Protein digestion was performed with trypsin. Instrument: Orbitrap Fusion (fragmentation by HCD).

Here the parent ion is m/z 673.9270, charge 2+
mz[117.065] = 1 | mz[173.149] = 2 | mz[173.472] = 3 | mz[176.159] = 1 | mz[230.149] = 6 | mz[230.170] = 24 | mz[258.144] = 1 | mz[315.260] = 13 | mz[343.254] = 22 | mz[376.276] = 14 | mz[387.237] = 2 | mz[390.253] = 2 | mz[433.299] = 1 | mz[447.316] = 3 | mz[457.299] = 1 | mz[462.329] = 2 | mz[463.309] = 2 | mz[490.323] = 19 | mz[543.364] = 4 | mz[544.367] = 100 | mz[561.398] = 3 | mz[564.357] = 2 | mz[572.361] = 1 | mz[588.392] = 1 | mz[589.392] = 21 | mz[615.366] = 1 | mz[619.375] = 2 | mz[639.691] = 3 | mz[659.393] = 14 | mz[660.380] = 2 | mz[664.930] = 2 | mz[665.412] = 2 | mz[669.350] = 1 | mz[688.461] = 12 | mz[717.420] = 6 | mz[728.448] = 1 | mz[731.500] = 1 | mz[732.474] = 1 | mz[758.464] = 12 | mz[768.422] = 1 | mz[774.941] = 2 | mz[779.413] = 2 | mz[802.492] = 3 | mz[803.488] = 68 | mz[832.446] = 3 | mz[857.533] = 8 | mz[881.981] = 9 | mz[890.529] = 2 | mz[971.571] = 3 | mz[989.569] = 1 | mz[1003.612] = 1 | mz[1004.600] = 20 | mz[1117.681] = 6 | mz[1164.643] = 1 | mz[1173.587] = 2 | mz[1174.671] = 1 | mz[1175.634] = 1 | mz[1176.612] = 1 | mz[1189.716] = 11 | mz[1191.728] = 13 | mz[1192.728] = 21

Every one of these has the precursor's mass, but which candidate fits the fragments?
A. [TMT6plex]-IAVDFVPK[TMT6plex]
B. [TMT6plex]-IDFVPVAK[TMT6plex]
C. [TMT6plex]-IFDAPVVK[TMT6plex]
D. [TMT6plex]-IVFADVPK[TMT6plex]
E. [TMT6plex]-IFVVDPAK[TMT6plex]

Answer: E
A count of matched b and y ions gives 4 for A, 5 for B, 6 for C, 6 for D and 13 for E.

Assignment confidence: almost certain, 99%
Peak identities: 376.276: y1, 447.316: y2, 544.367: y3, 659.393: y4, 758.464: y5, 857.533: y6, 1004.600: y7, 343.254: b1, 490.323: b2, 589.392: b3, 688.461: b4, 803.488: b5, 971.571: b7, 315.260: a1, 462.329: a2, 561.398: a3, 665.412: precursor-NH3++, 230.170: cleaved tag